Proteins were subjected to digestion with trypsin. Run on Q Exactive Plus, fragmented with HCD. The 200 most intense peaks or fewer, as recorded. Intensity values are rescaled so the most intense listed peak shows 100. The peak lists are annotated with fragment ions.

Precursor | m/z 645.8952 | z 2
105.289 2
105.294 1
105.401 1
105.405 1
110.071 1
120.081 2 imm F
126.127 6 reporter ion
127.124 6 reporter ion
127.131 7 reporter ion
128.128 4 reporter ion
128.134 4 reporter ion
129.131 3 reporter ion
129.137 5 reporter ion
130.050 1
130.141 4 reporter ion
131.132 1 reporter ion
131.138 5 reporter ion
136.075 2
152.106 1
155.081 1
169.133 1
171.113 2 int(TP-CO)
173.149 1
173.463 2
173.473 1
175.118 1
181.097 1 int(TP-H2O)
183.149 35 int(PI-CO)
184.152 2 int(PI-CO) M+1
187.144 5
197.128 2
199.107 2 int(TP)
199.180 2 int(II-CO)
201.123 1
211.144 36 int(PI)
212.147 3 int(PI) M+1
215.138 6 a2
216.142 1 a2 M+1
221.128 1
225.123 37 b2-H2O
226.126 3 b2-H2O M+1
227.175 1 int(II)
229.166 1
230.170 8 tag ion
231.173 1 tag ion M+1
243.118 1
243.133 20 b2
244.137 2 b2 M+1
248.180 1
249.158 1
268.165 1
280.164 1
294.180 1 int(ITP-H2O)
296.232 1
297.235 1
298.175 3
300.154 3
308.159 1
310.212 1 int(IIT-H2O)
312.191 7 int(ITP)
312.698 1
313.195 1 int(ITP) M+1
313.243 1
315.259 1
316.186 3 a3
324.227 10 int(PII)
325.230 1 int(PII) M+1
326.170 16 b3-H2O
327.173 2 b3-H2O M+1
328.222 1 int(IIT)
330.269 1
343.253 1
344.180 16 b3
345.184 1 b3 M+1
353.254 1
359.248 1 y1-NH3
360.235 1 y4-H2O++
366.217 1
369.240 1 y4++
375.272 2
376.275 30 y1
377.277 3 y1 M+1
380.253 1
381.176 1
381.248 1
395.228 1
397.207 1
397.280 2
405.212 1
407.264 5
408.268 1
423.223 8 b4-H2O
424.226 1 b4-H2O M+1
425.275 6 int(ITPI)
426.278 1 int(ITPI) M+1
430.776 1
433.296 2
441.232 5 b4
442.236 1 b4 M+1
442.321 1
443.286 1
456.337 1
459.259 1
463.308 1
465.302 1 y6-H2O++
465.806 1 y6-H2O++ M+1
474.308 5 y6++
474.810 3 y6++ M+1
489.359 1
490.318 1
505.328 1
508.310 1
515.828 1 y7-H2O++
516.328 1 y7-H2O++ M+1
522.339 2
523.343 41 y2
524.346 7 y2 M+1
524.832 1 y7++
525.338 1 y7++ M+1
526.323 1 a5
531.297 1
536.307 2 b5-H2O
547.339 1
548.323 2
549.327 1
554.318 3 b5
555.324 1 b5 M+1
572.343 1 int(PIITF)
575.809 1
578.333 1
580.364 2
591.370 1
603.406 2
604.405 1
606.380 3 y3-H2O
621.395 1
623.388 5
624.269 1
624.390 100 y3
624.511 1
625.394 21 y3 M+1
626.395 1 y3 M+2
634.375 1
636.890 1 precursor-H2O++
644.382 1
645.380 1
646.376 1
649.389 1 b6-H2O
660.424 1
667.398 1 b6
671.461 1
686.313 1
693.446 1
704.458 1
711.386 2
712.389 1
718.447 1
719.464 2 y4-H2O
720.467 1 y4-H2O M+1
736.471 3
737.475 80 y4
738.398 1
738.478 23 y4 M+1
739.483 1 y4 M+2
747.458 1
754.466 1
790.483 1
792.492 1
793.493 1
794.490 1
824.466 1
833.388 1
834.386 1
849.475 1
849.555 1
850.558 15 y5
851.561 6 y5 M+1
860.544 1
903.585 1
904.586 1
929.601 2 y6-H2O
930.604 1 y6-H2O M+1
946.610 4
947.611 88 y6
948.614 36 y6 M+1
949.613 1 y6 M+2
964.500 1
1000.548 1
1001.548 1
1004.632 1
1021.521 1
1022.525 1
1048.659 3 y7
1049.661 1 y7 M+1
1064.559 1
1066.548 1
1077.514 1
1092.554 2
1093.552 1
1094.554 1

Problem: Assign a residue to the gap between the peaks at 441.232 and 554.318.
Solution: The observed gap, 113.086, agrees with the residue mass of leucine or isoleucine (L/I), 113.084.

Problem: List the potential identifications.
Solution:
  (+42.01)-SITPIITFK(+229.16) | 0.99

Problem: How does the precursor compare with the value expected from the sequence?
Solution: Compared with the calculated m/z (645.8972), the error amounts to -3.0 ppm.